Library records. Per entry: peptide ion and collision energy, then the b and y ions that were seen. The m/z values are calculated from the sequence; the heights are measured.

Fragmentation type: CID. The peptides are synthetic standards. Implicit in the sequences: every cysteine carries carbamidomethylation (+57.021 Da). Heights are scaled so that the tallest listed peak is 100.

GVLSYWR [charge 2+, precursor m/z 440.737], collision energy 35
157.097|22.0 <b2>
175.119|4.0 <y1>
270.181|33.0 <b3>
357.213|24.0 <b4>
361.198|20.0 <y2>
362.692|76.0 <y5++>
412.227|23.0 <y6++>
520.277|7.0 <b5>
524.262|39.0 <y3>
611.294|96.0 <y4>
706.356|5.0 <b6>
724.378|100.0 <y5>

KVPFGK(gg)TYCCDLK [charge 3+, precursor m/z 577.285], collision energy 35
228.171|5.0 <b2>
260.197|7.0 <y2>
386.229|2.0 <b6++>
429.678|2.0 <y6++>
436.753|2.0 <b7++>
472.292|2.0 <b4>
480.202|2.0 <y7++>
518.285|2.0 <b8++>
535.254|2.0 <y4>
601.271|1.0 <y8++>
629.781|4.0 <y9++>
695.285|12.0 <y5>
703.316|2.0 <y10++>
735.829|14.0 <b11++>
751.842|100.0 <y11++>
771.451|2.0 <b6>
792.371|5.0 <b12++>
801.376|10.0 <y12++>
858.348|4.0 <y6>
959.396|3.0 <y7>

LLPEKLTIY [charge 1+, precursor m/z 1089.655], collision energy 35
581.366|4.0 <b5>
637.392|3.0 <y5>
694.450|16.0 <b6>
795.497|18.0 <b7>
863.487|22.0 <y7>
908.582|100.0 <b8>

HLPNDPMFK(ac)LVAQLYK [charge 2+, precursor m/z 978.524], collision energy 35
310.176|3.0 <y2>
423.260|2.0 <y3>
462.246|1.0 <b4>
502.811|1.0 <y8++>
551.319|6.0 <y4>
577.273|40.0 <b5>
618.316|4.0 <b10++>
622.356|5.0 <y5>
667.850|6.0 <b11++>
674.326|11.0 <b6>
690.391|3.0 <y11++>
703.368|2.0 <b12++>
721.424|4.0 <y6>
747.905|4.0 <y12++>
767.398|3.0 <b13++>
804.926|5.0 <y13++>
805.366|3.0 <b7>
823.940|8.0 <b14++>
834.508|9.0 <y7>
853.453|93.0 <y14++>
905.471|6.0 <b15++>
909.995|28.0 <y15++>
952.435|6.0 <b8>
1004.614|7.0 <y8>
1122.540|4.0 <b9>
1151.682|7.0 <y9>
1235.624|4.0 <b10>
1282.723|6.0 <y10>
1334.693|6.0 <b11>
1379.776|100.0 <y11>
1405.730|5.0 <b12>
1494.802|6.0 <y12>
1533.788|5.0 <b13>
1646.872|3.0 <b14>
1705.898|100.0 <y14>
1809.936|4.0 <b15>

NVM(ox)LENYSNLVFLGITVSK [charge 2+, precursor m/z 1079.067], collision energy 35
333.213|2.0 <y3>
361.154|7.0 <b3>
434.261|31.0 <y4>
474.238|7.0 <b4>
547.345|5.0 <y5>
595.861|2.0 <y11++>
603.281|14.0 <b5>
604.366|61.0 <y6>
717.451|39.0 <y7>
720.909|4.0 <y13++>
777.930|3.0 <y14++>
842.451|2.0 <y15++>
864.519|100.0 <y8>
880.387|33.0 <b7>
898.993|8.0 <y16++>
963.587|43.0 <y9>
967.419|12.0 <b8>
972.511|29.0 <y17++>
1022.045|6.0 <y18++>
1081.462|2.0 <b9>
1190.714|19.0 <y11>
1194.546|18.0 <b10>
1277.746|59.0 <y12>
1293.614|36.0 <b11>
1440.810|26.0 <y13>
1553.767|29.0 <b13>
1554.853|58.0 <y14>
1610.788|3.0 <b14>
1683.895|11.0 <y15>
1723.872|19.0 <b15>
1796.979|10.0 <y16>
1824.920|4.0 <b16>
1923.988|3.0 <b17>

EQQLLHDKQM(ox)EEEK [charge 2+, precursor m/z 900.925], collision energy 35
276.155|9.1 <y2>
386.167|9.1 <b3>
405.198|9.1 <y3>
499.251|9.1 <b4>
534.241|9.1 <y4>
595.261|9.1 <y9++>
612.335|13.6 <b5>
651.803|4.5 <y10++>
681.276|22.7 <y5>
698.830|9.1 <b11++>
708.345|13.6 <y11++>
749.394|27.3 <b6>
763.351|40.9 <b12++>
772.375|18.2 <y12++>
809.335|22.7 <y6>
827.872|100.0 <b13++>
836.404|72.7 <y13++>
864.421|68.2 <b7>
937.430|59.1 <y7>
992.516|18.2 <b8>
1052.456|45.5 <y8>
1120.575|9.1 <b9>
1189.515|90.9 <y9>
1267.610|9.1 <b10>
1302.599|31.8 <y10>
1396.653|13.6 <b11>
1415.683|9.1 <y11>
1525.695|18.2 <b12>

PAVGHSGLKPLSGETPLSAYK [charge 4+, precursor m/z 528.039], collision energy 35
169.097|3.5 <b2>
231.627|5.3 <b5++>
268.166|1.8 <b3>
275.143|5.3 <b6++>
310.176|3.5 <y2>
339.695|49.1 <y6++>
353.210|5.3 <b11+++>
360.195|1.8 <b8++>
381.213|5.3 <y3>
382.221|3.5 <b12+++>
390.219|21.1 <y7++>
401.228|3.5 <b13+++>
424.243|3.5 <b9++>
444.242|24.6 <b14+++>
454.740|1.8 <y8++>
462.246|14.0 <b5>
464.257|3.5 <y13+++>
468.245|28.1 <y4>
477.925|100.0 <b15+++>
483.251|1.8 <y9++>
510.275|17.5 <b16+++>
547.970|1.8 <b17+++>
549.970|1.8 <y16+++>
572.827|5.3 <b12++>
576.981|1.8 <b18+++>
581.329|10.5 <y5>
583.309|1.8 <y11++>
595.656|1.8 <y17+++>
600.660|3.5 <b19+++>
601.338|7.0 <b13++>
606.299|1.8 <b7>
614.663|3.5 <y18+++>
647.686|15.8 <y19+++>
655.014|3.5 <b20+++>
665.859|54.4 <b14++>
671.365|12.3 <y20+++>
678.382|82.5 <y6>
695.882|3.5 <y13++>
716.383|47.4 <b15++>
719.383|3.5 <b8>
779.430|10.5 <y7>
780.935|7.0 <y15++>
824.451|5.3 <y16++>
847.478|1.8 <b9>
900.486|1.8 <b19++>

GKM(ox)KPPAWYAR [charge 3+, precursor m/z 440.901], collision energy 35
175.119|2.6 <y1>
186.124|18.4 <b2>
246.156|5.3 <y2>
279.657|3.9 <b5++>
298.153|3.9 <y4++>
328.183|3.9 <b6++>
333.159|2.6 <b3>
363.702|9.2 <b7++>
382.198|3.9 <y6++>
409.219|23.7 <y3>
430.724|36.8 <y7++>
456.742|3.9 <b8++>
461.254|5.3 <b4>
494.772|11.8 <y8++>
538.273|2.6 <b9++>
558.307|1.3 <b5>
568.289|100.0 <y9++>
573.792|2.6 <b10++>
595.299|29.0 <y4>
666.336|7.9 <y5>
726.397|2.6 <b7>
763.389|7.9 <y6>
860.441|35.5 <y7>